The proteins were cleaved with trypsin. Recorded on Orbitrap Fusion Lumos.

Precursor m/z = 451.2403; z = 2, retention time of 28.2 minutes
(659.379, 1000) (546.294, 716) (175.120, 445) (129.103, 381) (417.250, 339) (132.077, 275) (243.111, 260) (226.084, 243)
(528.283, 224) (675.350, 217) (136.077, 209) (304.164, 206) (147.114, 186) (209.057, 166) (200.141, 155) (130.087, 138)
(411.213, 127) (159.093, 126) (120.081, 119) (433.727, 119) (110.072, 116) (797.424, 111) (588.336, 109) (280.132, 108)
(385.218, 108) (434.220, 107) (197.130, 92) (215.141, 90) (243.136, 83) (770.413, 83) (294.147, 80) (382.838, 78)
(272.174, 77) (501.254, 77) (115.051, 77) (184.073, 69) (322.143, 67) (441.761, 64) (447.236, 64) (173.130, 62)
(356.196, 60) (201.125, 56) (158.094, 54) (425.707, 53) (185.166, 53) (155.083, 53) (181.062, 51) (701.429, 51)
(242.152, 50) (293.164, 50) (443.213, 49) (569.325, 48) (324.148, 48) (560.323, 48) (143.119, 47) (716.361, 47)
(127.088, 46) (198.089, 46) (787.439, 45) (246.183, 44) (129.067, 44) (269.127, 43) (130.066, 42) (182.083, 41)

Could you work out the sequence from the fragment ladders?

The precursor, m/z 451.2403 with charge state 2+, has neutral mass 900.466 Da.

The y series goes from the C-terminus, and its starting value is water plus a proton (19.018):
y1 175.120: +156.102 = R
y2 304.164: +129.044 = E
y3 417.250: +113.086 = L/I
y4 546.294: +129.044 = E
y5 659.379: +113.085 = L/I
y6 787.439: +128.060 = Q
From the final y ion to the whole peptide (MH+): 114.03 = N

Series: b; read from: N-terminus; start: a proton (1.007):
b2 243.111: +242.104 = possibly N + Q (order not shown)
b3 356.196: +113.085 = L/I

The peptide assignment is NQLEIER, for which the calculated mass is 900.466 Da. The ladders do not distinguish L from I.

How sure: 99%
Peak assignments: 175.120: y(1)+, 304.164: y(2)+, 417.250: y(3)+, 546.294: y(4)+, 659.379: y(5)+, 787.439: y(6)+, 243.111: b(2)+, 356.196: b(3)+, 158.094: y(1)-NH3+, 528.283: y(4)-H2O+, 770.413: y(6)-NH3+, 385.218: y(6)-H2O++, 226.084: b(2)-NH3+, 215.141: LE-CO internal, 242.152: QL internal, 243.136: LE internal